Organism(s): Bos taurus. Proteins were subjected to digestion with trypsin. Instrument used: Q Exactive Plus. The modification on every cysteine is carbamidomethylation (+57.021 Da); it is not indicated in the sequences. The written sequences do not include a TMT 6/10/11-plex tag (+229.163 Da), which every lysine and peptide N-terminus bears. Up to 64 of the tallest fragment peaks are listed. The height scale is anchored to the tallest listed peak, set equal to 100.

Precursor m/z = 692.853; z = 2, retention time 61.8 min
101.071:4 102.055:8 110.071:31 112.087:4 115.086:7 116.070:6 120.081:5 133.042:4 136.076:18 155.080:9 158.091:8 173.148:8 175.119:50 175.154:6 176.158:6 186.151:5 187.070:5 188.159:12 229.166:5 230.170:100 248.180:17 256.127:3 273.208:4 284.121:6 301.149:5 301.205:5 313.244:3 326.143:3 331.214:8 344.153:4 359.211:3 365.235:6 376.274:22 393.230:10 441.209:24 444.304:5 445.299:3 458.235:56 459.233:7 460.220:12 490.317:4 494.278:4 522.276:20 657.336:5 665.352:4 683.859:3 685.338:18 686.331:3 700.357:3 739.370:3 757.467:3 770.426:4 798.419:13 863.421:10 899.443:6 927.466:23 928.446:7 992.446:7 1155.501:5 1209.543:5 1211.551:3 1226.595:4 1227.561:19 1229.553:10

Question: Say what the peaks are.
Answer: 175.119 y1, 458.235 y4, 700.357 y6, 863.421 y7, 393.230 b1, 522.276 b2, 685.338 b3, 798.419 b4, 927.466 b5, 158.091 y1-NH3, 344.153 y3-NH3, 441.209 y4-NH3, 365.235 a1, 494.278 a2, 657.336 a3, 770.426 a4, 284.121 internal EPG, 102.055 immonium E, 112.087 immonium R-NH3, 136.076 immonium Y, 230.170 intact tag

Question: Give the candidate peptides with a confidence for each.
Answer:
#1 YEYLEPGER, probability 99%

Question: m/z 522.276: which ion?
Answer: The annotation at m/z 522.276 is b2, which stands for the first 2 residues (YE), charge 1+.

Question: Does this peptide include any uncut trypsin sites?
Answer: None were missed.